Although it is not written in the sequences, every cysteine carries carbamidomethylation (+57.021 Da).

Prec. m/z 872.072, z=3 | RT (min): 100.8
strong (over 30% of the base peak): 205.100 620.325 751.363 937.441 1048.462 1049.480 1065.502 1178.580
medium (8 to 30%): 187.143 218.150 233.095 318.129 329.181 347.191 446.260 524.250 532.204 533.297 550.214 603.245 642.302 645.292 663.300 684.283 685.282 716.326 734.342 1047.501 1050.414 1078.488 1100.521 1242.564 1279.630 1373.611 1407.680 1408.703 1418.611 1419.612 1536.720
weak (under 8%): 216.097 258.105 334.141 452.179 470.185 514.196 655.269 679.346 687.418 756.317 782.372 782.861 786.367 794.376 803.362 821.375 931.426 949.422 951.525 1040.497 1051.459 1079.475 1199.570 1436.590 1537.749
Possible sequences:
#1 TMTSEIASQEEGATIQWMSSVEAK, 99%
Share of listed intensity explained: 74% | From protein: Probable ATP-dependent RNA helicase DDX52 (DDX52, Q9Y2R4) | Taxon: Homo sapiens | Observed mass: 2613.194 Da | Order not fixed by the main ion series: T1-M2, S4-E5, G12-A13, A23-K24
Identified fragments: 205.100 is a2+ | 216.097 is internal-SQ | 218.150 is y2+ | 233.095 is b2+ | 258.105 is internal-QE | 318.129 is internal-TSE | 329.181 is y3-H2O+ | 334.141 is b3+ | 347.191 is y3+ | 446.260 is y4+ | 524.250 is y9-H2O++ | 532.204 is b5-H2O+ | 533.297 is y5+ | 550.214 is b5+ | 620.325 is y6+ | 645.292 is b6-H2O+ | 663.300 is b6+ | 716.326 is b7-H2O+ | 734.342 is b7+ | 751.363 is y7+ | 803.362 is b8-H2O+ | 821.375 is b8+ | 931.426 is b9-H2O+ | 937.441 is y8+ | 949.422 is b9+ | 1047.501 is y9-H2O+ | 1048.462 is y9-NH3+ | 1065.502 is y9+ | 1178.580 is y10+ | 1279.630 is y11+ | 1407.680 is y13+ | 1418.611 is b14-H2O+ | 1419.612 is b14-NH3+ | 1536.720 is y14+

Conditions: The biological material was derived from Homo sapiens. Sample details: method: label-free. Digestion: trypsin. Method used for fragmentation: HCD.